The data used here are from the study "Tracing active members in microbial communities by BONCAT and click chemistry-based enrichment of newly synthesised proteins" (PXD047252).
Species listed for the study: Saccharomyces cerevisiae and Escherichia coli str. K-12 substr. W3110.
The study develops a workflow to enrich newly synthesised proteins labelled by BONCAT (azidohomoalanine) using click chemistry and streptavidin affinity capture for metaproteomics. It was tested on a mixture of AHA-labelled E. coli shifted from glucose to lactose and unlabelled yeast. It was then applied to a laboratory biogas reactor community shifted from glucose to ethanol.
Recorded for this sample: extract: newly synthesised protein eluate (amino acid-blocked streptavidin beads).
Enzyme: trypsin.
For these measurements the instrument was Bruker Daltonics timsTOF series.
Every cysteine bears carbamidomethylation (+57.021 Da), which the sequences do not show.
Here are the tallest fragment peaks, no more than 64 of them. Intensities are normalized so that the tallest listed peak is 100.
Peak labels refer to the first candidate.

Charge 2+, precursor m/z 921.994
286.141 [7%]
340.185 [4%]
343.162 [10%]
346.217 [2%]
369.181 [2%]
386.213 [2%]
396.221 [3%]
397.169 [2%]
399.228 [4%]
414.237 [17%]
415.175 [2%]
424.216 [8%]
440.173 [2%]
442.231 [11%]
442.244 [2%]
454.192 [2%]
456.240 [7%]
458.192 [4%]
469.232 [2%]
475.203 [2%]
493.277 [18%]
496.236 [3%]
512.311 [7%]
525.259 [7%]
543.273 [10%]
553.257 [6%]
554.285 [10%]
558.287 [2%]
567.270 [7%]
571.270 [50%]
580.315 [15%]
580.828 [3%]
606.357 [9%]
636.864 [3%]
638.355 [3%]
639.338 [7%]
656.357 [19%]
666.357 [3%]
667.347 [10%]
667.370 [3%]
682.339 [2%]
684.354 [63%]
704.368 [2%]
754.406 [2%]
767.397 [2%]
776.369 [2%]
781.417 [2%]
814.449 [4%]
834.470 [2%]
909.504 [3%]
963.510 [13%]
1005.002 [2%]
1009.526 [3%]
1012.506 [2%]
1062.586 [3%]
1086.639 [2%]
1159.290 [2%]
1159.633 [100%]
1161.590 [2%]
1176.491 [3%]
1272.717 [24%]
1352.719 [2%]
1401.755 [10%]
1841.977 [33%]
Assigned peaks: 493.277 = y4 | 606.357 = y5 +I | 834.470 = y7 +EV | 963.510 = y8 +E | 1062.586 = y9 +V | 1159.633 = y10 +P | 580.315 = y10 2+ | 1272.717 = y11 +I | 636.864 = y11 2+ | 1401.755 = y12 +E | 286.141 = b3 +GDL | 343.162 = b4 +G | 442.231 = b5 +V | 571.270 = b6 +E | 684.354 = b7 +I | 781.417 = b8 +P | 1009.526 = b10 +VE | 424.216 = b5-H2O | 553.257 = b6-H2O | 666.357 = b7-H2O | 414.237 = a5 | 543.273 = a6 | 656.357 = a7 | 340.185 = internal-EIP | 554.285 = internal-PVEEV
Call: GDLGVEIPVEEVIFAQK (confident)
Elemental formula: C84H135N19O27 | Intensity explained: 73% | Protein: Pyruvate kinase I (pykF, P0AD62) | Position in protein: 245-261 | Organism: Escherichia coli | Precursor neutral mass: 1841.973 Da | Order taken from the database: G1-L3, E11-V12, F14-K17